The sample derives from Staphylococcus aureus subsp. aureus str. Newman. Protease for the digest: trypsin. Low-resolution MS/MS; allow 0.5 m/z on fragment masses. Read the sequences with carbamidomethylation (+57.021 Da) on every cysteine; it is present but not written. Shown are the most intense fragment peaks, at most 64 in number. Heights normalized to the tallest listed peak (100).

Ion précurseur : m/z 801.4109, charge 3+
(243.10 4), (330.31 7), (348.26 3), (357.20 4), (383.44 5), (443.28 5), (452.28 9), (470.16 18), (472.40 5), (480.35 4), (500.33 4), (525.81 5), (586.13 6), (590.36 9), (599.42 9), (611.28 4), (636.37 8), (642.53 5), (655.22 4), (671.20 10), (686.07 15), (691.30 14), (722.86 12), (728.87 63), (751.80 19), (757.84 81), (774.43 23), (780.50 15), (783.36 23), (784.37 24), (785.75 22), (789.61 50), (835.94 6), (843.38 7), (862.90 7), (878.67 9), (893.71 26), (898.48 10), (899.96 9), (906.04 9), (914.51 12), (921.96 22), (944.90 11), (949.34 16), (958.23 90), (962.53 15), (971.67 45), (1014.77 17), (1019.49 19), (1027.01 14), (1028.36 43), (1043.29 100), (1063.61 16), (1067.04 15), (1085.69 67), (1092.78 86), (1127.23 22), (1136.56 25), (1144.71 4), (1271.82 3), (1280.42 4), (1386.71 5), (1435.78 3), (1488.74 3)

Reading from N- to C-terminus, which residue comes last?
Residue: leucine or isoleucine (L/I).

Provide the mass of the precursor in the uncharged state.
Multiplying (m/z − 1.00728) by 3 gives a neutral mass of 2401.211 Da.

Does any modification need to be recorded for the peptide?
No reportable modification.

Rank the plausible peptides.
* ISVGIEDTEDLVDDLKQALDTL (firm)

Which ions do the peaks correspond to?
ion	m/z
y3	348.26
b4	357.20
b5	470.16
b6	599.42
b12	1271.82
b12++	636.37
b13	1386.71
b14++	751.80
b18++	971.67
b19++	1028.36
b20++	1085.69
y3-H2O	330.31
y4-H2O	443.28
y15-H2O++	835.94
y17-H2O++	958.23
y19-H2O++	1043.29
y20-H2O++	1092.78
b5-H2O	452.28
b16-H2O++	862.90
b18-H2O++	962.53
b21-H2O++	1127.23
b19-NH3++ or b19-H2O++	1019.49

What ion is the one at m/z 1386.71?
That's b13 at m/z 1386.71, in other words the first 13 residues (ISVGIEDTEDLVD), charge 1+.

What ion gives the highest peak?
You are looking at y19-H2O++ at m/z 1043.29, which corresponds to the last 19 residues (GIEDTEDLVDDLKQALDTL), charge 2+ after loss of water.

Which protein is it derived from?
Cystathionine gamma-synthase (metB, A0A0H3K724), residues 359 to 380.

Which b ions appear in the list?
b4, b5, b6, b12, b13, b14, b18, b19 and b20.